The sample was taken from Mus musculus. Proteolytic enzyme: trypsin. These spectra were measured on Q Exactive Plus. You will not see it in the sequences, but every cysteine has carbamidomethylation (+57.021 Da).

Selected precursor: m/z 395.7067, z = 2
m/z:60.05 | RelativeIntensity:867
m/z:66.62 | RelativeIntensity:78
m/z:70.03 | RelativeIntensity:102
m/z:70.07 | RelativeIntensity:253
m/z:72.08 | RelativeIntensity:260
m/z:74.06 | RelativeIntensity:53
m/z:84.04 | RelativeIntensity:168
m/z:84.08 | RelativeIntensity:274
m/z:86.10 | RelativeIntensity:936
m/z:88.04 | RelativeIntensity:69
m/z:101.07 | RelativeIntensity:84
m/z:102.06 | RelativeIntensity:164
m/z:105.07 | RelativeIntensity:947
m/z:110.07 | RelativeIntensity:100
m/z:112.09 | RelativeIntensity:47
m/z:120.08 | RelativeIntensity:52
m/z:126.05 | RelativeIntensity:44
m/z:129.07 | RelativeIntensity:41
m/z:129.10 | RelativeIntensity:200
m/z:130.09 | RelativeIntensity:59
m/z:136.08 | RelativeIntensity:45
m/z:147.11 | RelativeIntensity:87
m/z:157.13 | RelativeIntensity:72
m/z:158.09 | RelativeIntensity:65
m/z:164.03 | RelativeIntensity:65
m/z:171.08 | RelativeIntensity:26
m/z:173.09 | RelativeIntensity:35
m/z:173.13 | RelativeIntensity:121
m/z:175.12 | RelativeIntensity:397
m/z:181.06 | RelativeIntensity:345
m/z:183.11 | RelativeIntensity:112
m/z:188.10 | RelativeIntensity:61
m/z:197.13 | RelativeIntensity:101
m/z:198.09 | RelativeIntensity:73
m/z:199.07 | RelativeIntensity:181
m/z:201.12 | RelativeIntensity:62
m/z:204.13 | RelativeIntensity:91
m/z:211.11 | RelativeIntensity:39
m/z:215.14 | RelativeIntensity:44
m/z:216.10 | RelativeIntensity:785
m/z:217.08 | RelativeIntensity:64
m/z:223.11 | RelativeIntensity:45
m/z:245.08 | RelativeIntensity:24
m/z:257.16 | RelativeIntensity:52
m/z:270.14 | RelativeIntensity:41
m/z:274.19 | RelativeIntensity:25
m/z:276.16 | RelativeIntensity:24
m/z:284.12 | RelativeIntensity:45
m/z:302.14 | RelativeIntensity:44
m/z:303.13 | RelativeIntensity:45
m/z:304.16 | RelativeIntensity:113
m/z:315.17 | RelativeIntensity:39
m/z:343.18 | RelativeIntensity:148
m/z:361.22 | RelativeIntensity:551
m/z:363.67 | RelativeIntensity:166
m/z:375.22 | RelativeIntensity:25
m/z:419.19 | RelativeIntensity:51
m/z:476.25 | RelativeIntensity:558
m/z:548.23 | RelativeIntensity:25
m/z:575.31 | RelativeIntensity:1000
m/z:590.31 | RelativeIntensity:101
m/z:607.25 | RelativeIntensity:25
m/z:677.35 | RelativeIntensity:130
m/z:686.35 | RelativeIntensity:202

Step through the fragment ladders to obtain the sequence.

The precursor m/z of 395.7067 at charge 2+ translates to a neutral mass of 789.399 Da.

y series, read from the C-terminus, beginning at water plus a proton (19.018):
y1 175.12: +156.10 = R
y2 274.19: +99.07 = V
y3 361.22: +87.03 = S
y4 476.25: +115.03 = D
y5 575.31: +99.06 = V
From the last y ion to the intact peptide (MH+): 215.10 = a gap consistent with N + T, or Q + S

Beginning at a proton (1.007), read the b ions from the N-terminus:
b2 216.10: +215.09 = a gap consistent with N + T, or Q + S
b3 315.17: +99.07 = V

Together the steps give [gap 215.09]VDSVR, with each open stretch written as its mass.

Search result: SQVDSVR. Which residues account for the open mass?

215.09 = SQ (calculated 215.091)
Whole peptide: calculated 789.398 Da, measured 789.399.

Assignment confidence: near certain, 99%
Ion assignments:
* 575.31 = y5
* 60.05 = a1
* 216.10 = b2
* 476.25 = y4
* 361.22 = y3
* 175.12 = y1
* 72.08 = immonium V
* 686.35 = y6-NH3
* 199.07 = b2-NH3
* 84.04 = immonium Q-NH3
* 343.18 = y6-H2O^2
* 101.07 = immonium Q
* 198.09 = b2-H2O
* 88.04 = immonium D
* 158.09 = y1-NH3
* 188.10 = a2
* 257.16 = y2-NH3
* 112.09 = immonium R-NH3
* 284.12 = int(VDS-H2O)
* 302.14 = int(VDS)
* 315.17 = b3
* 274.19 = y2